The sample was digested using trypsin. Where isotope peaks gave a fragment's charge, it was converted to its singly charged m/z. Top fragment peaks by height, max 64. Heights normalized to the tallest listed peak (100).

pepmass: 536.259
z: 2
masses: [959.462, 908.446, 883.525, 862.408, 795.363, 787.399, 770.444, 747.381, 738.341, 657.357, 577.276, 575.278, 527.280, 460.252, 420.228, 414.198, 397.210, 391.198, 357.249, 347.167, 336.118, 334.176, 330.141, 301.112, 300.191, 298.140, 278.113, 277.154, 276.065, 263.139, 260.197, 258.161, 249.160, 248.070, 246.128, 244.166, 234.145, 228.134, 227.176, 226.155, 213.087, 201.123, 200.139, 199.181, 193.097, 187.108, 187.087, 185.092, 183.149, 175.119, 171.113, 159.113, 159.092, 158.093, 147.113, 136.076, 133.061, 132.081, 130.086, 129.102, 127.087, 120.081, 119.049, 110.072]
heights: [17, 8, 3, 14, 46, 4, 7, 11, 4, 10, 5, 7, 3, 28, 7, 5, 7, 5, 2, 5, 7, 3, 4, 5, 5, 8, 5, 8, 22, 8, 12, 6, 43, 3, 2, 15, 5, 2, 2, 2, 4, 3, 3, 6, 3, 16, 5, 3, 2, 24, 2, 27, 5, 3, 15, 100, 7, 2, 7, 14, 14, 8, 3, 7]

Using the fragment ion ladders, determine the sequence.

The precursor appears at m/z 536.259 with charge 2+; its neutral mass is 1070.503 Da.

From a start of water plus a proton (19.018), the y ions read from the C-terminal end:
y1 175.119: +156.101 = R
y3 347.167: +172.048 = possibly D + G (order not shown)
y4 460.252: +113.085 = L/I
y5 575.278: +115.026 = D
y6 738.341: +163.063 = Y
y7 795.363: +57.022 = G
y8 908.446: +113.083 = L/I
MH+ exceeds the last y ion by 163.06, corresponding to Y

For the b series, read from the N-terminus and start from a proton (1.007):
b2 277.154: +276.147 = possibly L/I + Y (order not shown)
b3 334.176: +57.022 = G

Together the steps give YLGYDL<gap 172.048>R, with each open stretch written as its mass. Mass does not tell L from I, so L stands for either.

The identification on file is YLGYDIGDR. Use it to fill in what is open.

- GD: calculated 172.048, observed 172.048
Peptide mass: 1070.503 Da (calculated).

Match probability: 99%
Ions assigned: 136.08 [immonium Y], 795.36 [y7+], 249.16 [a2+], 460.25 [y4+], 175.12 [y1+], 908.45 [y8+], 277.15 [b2+], 575.28 [y5+], 336.12 [GYD internal], 347.17 [y3+], 738.34 [y6+], 330.14 [y3-NH3+], 158.09 [y1-NH3+], 334.18 [b3+], 171.11 [LG internal]